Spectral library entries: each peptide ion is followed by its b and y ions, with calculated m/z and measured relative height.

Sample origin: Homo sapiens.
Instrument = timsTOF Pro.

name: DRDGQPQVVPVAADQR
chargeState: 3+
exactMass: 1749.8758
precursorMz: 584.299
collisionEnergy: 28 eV
peakList:
- mz: 303.178
  intensity: 559
  label: "y2"
- mz: 418.204
  intensity: 195
  label: "y3"
- mz: 444.184
  intensity: 274
  label: "b4"
- mz: 448.715
  intensity: 332
  label: "b8^2"
- mz: 498.249
  intensity: 595
  label: "b9^2"
- mz: 560.279
  intensity: 307
  label: "y5"
- mz: 572.242
  intensity: 523
  label: "b5"
- mz: 659.347
  intensity: 285
  label: "y6"
- mz: 756.400
  intensity: 999
  label: "y7"
- mz: 797.354
  intensity: 242
  label: "b7"
- mz: 855.468
  intensity: 390
  label: "y8"
- mz: 896.422
  intensity: 469
  label: "b8"
- mz: 954.537
  intensity: 519
  label: "y9"
- mz: 995.490
  intensity: 159
  label: "b9"

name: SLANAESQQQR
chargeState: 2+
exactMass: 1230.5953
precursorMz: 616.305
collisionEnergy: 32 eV
peakList:
- mz: 431.236
  intensity: 668
  label: "y3"
- mz: 457.241
  intensity: 753
  label: "b5"
- mz: 559.295
  intensity: 964
  label: "y4"
- mz: 586.283
  intensity: 577
  label: "b6"
- mz: 646.327
  intensity: 999
  label: "y5"
- mz: 775.369
  intensity: 549
  label: "y6"
- mz: 846.406
  intensity: 408
  label: "y7"
- mz: 960.449
  intensity: 514
  label: "y8"
- mz: 1031.486
  intensity: 802
  label: "y9"

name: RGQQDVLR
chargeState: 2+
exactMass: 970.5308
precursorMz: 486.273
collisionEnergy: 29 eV
peakList:
- mz: 288.203
  intensity: 719
  label: "y2"
- mz: 387.271
  intensity: 999
  label: "y3"
- mz: 585.274
  intensity: 591
  label: "b5"
- mz: 684.342
  intensity: 975
  label: "b6"
- mz: 758.416
  intensity: 551
  label: "y6"
- mz: 797.426
  intensity: 232
  label: "b7"
- mz: 815.437
  intensity: 791
  label: "y7"

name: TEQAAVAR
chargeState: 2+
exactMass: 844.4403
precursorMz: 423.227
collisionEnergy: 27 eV
peakList:
- mz: 416.262
  intensity: 999
  label: "y4"
- mz: 487.299
  intensity: 273
  label: "y5"
- mz: 501.230
  intensity: 600
  label: "b5"
- mz: 615.357
  intensity: 314
  label: "y6"
- mz: 744.400
  intensity: 322
  label: "y7"

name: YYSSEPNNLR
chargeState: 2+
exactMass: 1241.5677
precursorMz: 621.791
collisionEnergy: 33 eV
peakList:
- mz: 327.134
  intensity: 734
  label: "b2"
- mz: 414.166
  intensity: 681
  label: "b3"
- mz: 613.342
  intensity: 825
  label: "y5"
- mz: 630.241
  intensity: 553
  label: "b5"
- mz: 742.384
  intensity: 583
  label: "y6"
- mz: 829.416
  intensity: 689
  label: "y7"
- mz: 916.448
  intensity: 999
  label: "y8"
- mz: 1079.512
  intensity: 696
  label: "y9"

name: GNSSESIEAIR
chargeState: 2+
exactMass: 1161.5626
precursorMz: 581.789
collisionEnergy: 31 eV
peakList:
- mz: 359.240
  intensity: 211
  label: "y3"
- mz: 475.178
  intensity: 217
  label: "b5"
- mz: 488.283
  intensity: 328
  label: "y4"
- mz: 601.367
  intensity: 285
  label: "y5"
- mz: 688.399
  intensity: 999
  label: "y6"
- mz: 817.441
  intensity: 266
  label: "y7"
- mz: 904.473
  intensity: 234
  label: "y8"
- mz: 991.505
  intensity: 221
  label: "y9"